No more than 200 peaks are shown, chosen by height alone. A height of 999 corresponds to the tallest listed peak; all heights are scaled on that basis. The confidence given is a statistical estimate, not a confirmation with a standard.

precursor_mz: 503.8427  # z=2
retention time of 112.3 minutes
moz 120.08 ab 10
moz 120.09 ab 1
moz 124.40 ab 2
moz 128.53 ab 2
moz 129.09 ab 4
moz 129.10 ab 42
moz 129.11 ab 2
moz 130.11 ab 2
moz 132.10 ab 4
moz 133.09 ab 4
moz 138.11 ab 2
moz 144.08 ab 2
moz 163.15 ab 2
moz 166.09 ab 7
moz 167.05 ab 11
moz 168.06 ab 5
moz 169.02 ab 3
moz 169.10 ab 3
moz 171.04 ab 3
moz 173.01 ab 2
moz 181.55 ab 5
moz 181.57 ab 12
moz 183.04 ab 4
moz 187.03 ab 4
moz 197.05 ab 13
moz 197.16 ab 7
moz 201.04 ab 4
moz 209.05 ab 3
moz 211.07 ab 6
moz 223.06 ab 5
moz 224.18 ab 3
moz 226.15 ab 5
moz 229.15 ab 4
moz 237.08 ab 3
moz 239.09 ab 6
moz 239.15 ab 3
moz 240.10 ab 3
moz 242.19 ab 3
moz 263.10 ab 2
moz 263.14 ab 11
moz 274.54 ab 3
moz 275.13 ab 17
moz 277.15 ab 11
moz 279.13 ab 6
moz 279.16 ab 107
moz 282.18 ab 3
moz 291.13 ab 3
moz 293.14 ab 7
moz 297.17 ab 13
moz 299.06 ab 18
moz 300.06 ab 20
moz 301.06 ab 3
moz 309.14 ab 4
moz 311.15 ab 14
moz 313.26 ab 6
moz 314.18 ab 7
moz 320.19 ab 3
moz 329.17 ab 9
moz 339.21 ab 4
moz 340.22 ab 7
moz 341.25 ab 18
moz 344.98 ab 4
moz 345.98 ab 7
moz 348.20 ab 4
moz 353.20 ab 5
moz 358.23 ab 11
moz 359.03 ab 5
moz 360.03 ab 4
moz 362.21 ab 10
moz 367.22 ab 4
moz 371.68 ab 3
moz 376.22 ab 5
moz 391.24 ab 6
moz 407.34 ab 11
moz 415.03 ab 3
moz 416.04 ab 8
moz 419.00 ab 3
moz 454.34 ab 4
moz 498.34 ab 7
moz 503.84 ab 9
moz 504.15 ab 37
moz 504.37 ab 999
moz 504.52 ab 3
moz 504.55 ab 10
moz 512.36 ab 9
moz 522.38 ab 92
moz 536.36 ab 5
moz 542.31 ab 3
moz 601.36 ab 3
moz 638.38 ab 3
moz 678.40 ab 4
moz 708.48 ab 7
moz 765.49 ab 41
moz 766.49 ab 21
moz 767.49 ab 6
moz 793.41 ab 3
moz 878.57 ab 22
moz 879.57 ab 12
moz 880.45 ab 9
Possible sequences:
* KLGPLPRLL (moderate)
* KLGPLPRIL (very low)
Leucine and isoleucine cannot be told apart here.
Fragment matches (first sequence): 132.10: y1, 498.34: y4, 708.48: y6, 765.49: y7, 878.57: y8, 242.19: b2, 224.18: b2-18, 282.18: b3-17, 503.84: prec(2+), 129.11: R immonium, 766.49: y7 13C, 767.49: y7 13C2, 879.57: y8 13C

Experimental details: This one is from Homo sapiens. Cleaved with chymotrypsin. Mass spectrometer: Orbitrap Eclipse. Fragmentation method: HCD.